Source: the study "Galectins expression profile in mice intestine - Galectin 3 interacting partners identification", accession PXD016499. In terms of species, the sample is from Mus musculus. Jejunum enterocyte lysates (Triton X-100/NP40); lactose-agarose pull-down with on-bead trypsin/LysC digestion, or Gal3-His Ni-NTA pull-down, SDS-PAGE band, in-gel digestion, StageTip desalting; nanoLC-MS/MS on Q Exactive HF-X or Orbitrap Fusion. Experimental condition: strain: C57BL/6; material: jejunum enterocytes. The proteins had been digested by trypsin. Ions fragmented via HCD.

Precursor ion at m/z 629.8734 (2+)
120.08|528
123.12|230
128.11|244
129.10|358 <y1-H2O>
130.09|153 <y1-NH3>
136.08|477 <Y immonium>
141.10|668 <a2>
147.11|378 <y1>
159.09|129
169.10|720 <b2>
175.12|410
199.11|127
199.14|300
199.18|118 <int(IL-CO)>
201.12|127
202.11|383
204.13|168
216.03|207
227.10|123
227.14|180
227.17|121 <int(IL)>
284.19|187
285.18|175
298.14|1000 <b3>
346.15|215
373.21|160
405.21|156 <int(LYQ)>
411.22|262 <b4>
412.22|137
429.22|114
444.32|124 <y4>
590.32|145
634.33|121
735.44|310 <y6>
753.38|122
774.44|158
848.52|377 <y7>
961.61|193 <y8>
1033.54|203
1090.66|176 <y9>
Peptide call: [Delta:H(2)C(2)]-AAEILYQLALK
Est. probability: 0.80
Could also be: something unlisted, 0.20
Precursor neutral mass: 1257.732 Da